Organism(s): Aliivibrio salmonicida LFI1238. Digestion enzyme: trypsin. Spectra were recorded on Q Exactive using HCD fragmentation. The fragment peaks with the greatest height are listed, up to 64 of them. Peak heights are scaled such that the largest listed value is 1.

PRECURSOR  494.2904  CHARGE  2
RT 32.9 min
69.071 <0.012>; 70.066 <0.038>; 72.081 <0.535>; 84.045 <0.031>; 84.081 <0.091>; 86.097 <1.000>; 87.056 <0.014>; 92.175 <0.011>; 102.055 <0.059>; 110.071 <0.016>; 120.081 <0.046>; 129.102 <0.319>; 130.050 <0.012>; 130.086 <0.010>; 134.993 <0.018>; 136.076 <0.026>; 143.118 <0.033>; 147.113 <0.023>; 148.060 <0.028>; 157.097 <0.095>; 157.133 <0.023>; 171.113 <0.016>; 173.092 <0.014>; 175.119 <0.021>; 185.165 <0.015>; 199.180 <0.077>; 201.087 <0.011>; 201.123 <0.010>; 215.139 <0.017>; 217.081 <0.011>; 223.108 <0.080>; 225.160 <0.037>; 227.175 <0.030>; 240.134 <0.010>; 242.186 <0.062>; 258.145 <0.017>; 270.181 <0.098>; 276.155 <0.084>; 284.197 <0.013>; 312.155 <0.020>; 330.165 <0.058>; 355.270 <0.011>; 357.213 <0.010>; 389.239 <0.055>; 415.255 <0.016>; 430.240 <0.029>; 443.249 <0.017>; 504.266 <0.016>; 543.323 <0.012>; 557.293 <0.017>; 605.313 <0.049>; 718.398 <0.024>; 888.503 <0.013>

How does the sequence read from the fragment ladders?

The 2+ precursor ion, m/z 494.2904, has neutral mass 986.566 Da.

y series | from C-terminus | start H2O + H+ (19.018):
y1 148.060: +129.042 = E
y2 276.155: +128.095 = K
y3 389.239: +113.084 = L/I
y4 504.266: +115.027 = D
y5 605.313: +101.047 = T
y6 718.398: +113.085 = L/I
y8 888.503: +170.105 = a gap that may be A + V, or G + L/I (this step gives no order)
Going from the last y ion to the whole peptide (MH+): 99.07 = V

b series, reading in from the N-terminus, initial value a proton (1.007):
b(n) 157.097: +156.090 = a gap that may be R, or G + V (this step gives no order)
b(n) 270.181: +113.084 = L/I

From b 157.097, y 888.503 and the neutral mass: 57.02 = G

Peptide match VGLLTDLKE; calc. mass 986.565 Da. Caveat: nothing in these steps tells L from I.

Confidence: high
Ion assignments: 72.081 -> immonium V; 84.045 -> immonium E-H2O; 84.081 -> immonium K-NH3; 86.097 -> immonium L/I; 102.055 -> immonium E; 129.102 -> a(2); 130.050 -> y(1)-H2O; 143.118 -> GL-CO internal; 148.060 -> y(1); 157.097 -> b(2); 171.113 -> GL internal; 199.180 -> LL-CO internal; 215.139 -> LT internal; 217.081 -> TD internal; 227.175 -> LL internal; 242.186 -> a(3); 258.145 -> y(2)-H2O; 270.181 -> b(3); 276.155 -> y(2); 284.197 -> GLL internal; 312.155 -> LTD-H2O internal; 330.165 -> LTD internal; 357.213 -> DLK internal; 389.239 -> y(3); 443.249 -> LLTD internal; 504.266 -> y(4); 605.313 -> y(5); 718.398 -> y(6); 888.503 -> y(8)